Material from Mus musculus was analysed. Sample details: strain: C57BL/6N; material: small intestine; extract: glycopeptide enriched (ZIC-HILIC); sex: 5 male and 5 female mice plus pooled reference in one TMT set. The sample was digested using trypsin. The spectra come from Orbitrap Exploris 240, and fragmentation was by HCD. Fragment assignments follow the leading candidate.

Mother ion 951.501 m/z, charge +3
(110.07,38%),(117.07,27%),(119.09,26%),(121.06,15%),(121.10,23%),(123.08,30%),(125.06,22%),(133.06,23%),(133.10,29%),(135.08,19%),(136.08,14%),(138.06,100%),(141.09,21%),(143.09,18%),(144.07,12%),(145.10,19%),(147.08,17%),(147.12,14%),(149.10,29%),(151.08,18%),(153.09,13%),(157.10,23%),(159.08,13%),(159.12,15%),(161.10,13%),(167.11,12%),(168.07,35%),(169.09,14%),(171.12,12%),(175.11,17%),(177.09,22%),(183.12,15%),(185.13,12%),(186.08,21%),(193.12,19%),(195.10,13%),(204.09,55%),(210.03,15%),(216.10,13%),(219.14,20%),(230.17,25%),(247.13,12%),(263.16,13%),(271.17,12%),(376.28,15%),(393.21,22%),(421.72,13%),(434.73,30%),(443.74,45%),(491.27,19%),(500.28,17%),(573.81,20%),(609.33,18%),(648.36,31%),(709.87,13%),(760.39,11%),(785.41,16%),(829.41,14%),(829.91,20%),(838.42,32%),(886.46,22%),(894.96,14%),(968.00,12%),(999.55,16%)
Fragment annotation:
b4	648.36
b5 +H	785.41
b5++	393.21
b6 +T	886.46
b6++	443.74
b7 +I	999.55
b7++	500.28
b8++ +F	573.81
b9++ +A	609.33
b11++ +SN	709.87
b12++ +T	760.39
b16++	968.00
b6-H2O++	434.73
b7-H2O++	491.27
b14-H2O++	838.42
b15-H2O++	894.96
immonium H	110.07
intact tag	230.17
Putative peptide: (+229.16)-FAAEHTIFASNTSSLQITNIANATT (probable)
Modified residues: a TMT 6/10/11-plex tag on the N-terminus
Explained intensity: 30%
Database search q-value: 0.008
From protein: Hydroxyacyl-coenzyme A dehydrogenase, mitochondrial (Hadh, Q61425)
Location: 137-161
Measured neutral mass: 2851.481 Da
Residues the ladder does not order: F1-E4, S10-N11, S13-Q16, I17-T25